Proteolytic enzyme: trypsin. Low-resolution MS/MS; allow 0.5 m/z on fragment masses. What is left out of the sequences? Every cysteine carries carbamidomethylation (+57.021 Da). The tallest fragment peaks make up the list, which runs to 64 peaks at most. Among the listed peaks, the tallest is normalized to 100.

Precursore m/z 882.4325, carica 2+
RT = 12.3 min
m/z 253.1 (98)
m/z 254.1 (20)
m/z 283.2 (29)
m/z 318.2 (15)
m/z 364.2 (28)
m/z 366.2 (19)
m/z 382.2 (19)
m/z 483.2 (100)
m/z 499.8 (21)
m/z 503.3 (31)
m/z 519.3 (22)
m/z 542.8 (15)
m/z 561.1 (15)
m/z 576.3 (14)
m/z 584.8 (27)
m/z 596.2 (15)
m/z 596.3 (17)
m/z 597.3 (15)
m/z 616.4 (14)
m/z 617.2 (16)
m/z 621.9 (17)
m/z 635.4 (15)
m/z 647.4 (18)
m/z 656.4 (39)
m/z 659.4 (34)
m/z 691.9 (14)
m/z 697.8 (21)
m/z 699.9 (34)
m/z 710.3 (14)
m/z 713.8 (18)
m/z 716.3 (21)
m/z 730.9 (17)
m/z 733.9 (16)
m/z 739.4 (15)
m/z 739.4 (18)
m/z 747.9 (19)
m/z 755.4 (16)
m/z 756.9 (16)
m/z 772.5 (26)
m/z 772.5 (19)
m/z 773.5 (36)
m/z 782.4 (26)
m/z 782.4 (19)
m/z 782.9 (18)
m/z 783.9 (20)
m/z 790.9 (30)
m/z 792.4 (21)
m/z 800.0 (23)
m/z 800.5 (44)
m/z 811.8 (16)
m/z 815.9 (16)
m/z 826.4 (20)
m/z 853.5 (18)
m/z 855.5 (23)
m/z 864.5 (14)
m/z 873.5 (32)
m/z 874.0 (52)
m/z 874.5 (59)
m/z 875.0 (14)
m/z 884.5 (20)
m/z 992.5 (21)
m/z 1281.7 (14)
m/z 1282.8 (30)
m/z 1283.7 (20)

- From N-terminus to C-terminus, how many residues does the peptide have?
  Length: 16 residues.

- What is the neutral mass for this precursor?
  Neutral mass = 2 × (m/z − 1.00728) = 1762.850 Da.

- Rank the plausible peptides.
  * LSSSQLRPNANITESM[+15.9949] (99%)

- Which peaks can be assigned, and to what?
  y2 253.1 | y3-H2O 364.2 | y3 382.2 | y4 483.2 | b5 503.3 | y5 596.3 | b6 616.4 | y6 710.3 | b7-NH3 755.4 | b7 772.5 | y14²⁺ 782.4 | precursor-H2O²⁺ 873.5 | y9 992.5 | b12 1281.7